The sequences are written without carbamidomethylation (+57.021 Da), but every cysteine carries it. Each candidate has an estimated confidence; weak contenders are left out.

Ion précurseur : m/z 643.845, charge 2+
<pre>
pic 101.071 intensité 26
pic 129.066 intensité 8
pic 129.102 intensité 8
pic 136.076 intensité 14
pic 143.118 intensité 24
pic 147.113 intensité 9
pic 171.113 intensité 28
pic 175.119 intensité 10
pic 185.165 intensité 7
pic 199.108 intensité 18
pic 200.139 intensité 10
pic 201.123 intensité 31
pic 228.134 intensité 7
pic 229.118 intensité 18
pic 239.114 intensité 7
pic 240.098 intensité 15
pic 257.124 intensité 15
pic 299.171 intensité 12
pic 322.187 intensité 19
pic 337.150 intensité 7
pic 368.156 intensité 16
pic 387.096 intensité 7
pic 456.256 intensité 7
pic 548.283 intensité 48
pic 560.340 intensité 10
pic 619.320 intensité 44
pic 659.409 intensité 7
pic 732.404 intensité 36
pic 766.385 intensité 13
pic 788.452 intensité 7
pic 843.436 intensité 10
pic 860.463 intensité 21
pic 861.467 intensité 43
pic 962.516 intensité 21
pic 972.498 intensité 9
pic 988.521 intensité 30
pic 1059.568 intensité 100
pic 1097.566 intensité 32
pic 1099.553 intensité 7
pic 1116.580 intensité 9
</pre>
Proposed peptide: AVQQQLAPEFR
Confidence in the match: 99%
Elemental formula: C57H91N17O17
Theoretical neutral mass: 1285.6779 Da
Intensity explained: 42%
Backbone bonds with an ion: 8 of 10
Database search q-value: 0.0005
Measured neutral mass: 1285.675 Da
Residues the ladder does not order: A1-V2, P8-E9
What each peak is: imm. Q at 101.071 | a(2) at 143.118 | b(2) at 171.113 | y(1) at 175.119 | b(3) at 299.171 | y(2) at 322.187 | y(4) at 548.283 | y(5) at 619.320 | y(6) at 732.404 | y(7)-17 at 843.436 | y(7) at 860.463 | y(8) at 988.521 | y(9)-17 at 1099.553 | y(9) at 1116.580

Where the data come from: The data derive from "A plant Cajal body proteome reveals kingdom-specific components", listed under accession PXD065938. Sample organism: Nicotiana benthamiana. Sample conditions: material: leaf; extract: streptavidin-enriched biotinylated proteins; treatment: biotin labelling; method: Q Exactive HF, top7; pooled peak list. Proteins were subjected to digestion with trypsin. Fragments with a clear isotope pattern were recalculated as singly charged ions.